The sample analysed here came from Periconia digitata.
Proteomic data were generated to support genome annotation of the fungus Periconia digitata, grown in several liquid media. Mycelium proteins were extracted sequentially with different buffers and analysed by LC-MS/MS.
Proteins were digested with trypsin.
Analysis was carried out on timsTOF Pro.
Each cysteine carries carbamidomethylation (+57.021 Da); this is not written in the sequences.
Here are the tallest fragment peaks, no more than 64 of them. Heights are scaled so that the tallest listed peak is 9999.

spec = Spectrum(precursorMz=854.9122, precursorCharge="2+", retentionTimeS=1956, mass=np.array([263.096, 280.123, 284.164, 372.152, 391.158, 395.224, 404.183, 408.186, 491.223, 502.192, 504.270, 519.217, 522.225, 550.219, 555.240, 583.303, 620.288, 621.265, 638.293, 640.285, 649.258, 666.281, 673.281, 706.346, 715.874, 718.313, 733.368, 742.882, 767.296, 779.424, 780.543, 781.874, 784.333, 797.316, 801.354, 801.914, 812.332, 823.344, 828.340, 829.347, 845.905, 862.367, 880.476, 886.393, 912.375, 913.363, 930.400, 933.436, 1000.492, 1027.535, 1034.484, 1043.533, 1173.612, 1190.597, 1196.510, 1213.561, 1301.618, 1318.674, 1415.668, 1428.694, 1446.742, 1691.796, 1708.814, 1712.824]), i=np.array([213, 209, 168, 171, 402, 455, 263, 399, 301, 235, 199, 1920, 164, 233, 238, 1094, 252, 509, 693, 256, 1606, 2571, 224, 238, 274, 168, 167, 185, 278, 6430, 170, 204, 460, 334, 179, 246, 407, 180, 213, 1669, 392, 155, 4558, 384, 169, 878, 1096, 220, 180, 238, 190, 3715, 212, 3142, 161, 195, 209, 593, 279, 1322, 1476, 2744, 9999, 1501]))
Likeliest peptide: FDQQFYTPVSTFTK, 0.99
Formula: C81H113N17O24
Precursor error: -2.7 ppm
Matched intensity: 79%
Bond coverage: 9 of 13
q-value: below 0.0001
Measured neutral mass: 1707.810 Da
Annotation:
263.096: b2
372.152: internal-DQQ
391.158: b3
395.224: y3
491.223: a4
502.192: b4-17
519.217: b4
583.303: y5
638.293: a5
649.258: b5-17
666.281: b5
779.424: y7
801.354: a6
812.332: b6-17
829.347: b6
845.905: precursor-18^2
880.476: y8
912.375: b7-18
913.363: b7-17
930.400: b7
1043.533: y9
1190.597: y10
1196.510: b10-17
1213.561: b10
1301.618: y11-17
1318.674: y11
1428.694: y12-18
1446.742: y12
1708.814: precursor